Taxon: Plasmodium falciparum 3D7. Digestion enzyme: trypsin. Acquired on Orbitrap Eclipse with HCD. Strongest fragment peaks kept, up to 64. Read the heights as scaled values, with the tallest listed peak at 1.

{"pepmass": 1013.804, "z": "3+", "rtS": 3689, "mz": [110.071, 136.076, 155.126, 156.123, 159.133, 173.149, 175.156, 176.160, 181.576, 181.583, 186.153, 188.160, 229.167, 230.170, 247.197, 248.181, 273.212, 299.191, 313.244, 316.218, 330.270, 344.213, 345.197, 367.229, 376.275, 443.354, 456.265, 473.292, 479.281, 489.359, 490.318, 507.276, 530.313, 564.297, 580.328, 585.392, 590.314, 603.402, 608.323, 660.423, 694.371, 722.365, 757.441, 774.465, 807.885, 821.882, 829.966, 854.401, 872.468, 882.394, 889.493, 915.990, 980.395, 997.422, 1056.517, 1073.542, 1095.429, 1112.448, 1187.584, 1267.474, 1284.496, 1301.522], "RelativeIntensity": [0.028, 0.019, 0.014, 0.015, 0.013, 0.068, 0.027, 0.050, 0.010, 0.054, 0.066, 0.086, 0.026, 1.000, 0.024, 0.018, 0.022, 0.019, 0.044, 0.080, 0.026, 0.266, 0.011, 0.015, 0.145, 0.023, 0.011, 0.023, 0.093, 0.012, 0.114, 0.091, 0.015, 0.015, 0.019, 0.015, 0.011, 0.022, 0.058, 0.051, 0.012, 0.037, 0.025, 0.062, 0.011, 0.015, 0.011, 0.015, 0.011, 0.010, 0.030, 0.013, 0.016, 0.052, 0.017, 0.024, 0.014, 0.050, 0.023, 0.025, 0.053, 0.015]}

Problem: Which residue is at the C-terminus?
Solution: Lysine (K).

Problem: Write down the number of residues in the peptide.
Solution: The peptide has 20 residues.

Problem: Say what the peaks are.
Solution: 376.28 y1+ +K[+229.1629], 490.32 y2+ +N, 603.40 y3+ +I, 660.42 y4+ +G, 774.47 y5+ +N, 889.49 y6+ +D, 344.21 b1+ +[+229.1629]-N, 507.28 b2+ +Y, 608.32 b3+ +T, 722.37 b4+ +N, 882.39 b5+ +C[+57.0215], 997.42 b6+ +D, 1112.45 b7+ +D, 1284.50 b9+ +GD, 473.29 y2-NH3+, 585.39 y3-H2O+, 757.44 y5-NH3+, 872.47 y6-NH3+, 1073.54 y8-H3PO4+, 1187.58 y9-H3PO4+, 590.31 b3-H2O+, 980.40 b6-NH3+, 1095.43 b7-NH3+, 1267.47 b9-NH3+, 316.22 a1+, 479.28 a2+, 580.33 a3+, 694.37 a4+, 854.40 a5+, 530.31 int(GDK[+229.1629]), 136.08 immonium Y, 230.17 tag ion

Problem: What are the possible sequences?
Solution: [+229.1629]-NYTNC[+57.0215]DDGDK[+229.1629]INS[+79.9663]DDNGINK[+229.1629] (99%)

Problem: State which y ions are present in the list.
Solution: y1, y2, y3, y4, y5 and y6.

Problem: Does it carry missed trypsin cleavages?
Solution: Cleavage was missed after K10, for a total of 1.

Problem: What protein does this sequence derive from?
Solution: Phosphatidylinositol 3- and 4-kinase, putative (PF3D7_0311300, O77353), residues 803 to 822.

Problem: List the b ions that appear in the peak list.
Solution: b1, b2, b3, b4, b5, b6, b7 and b9.